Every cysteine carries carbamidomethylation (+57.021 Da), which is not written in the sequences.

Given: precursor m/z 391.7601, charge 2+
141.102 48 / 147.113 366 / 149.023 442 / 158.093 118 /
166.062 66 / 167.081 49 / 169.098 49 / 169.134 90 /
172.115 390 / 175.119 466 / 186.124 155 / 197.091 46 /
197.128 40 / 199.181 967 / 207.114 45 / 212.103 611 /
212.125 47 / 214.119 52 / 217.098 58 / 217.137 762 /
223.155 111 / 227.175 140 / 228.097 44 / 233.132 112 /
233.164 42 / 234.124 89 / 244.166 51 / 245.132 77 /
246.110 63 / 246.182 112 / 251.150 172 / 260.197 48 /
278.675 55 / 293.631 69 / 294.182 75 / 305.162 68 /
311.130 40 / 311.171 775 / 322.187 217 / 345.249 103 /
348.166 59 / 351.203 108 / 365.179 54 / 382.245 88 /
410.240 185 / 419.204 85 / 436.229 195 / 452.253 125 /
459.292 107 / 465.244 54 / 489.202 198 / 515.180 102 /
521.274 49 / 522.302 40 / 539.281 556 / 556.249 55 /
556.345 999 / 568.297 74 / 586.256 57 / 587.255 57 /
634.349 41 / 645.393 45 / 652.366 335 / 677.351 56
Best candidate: LIPQALK, likely
What each peak is:
y(5): 556.345
a(2): 199.181
y(1): 147.113
internal-IPQA: 410.240
b(2): 227.175
y(4): 459.292
y(5)++: 278.675
y(2): 260.197

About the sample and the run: Organism: Rattus norvegicus. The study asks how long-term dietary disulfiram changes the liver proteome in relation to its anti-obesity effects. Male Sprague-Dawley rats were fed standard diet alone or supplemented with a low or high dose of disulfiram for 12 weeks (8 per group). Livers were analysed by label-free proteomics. Proteolytic enzyme: trypsin. Instrument used: Q Exactive. Fragmentation used: HCD.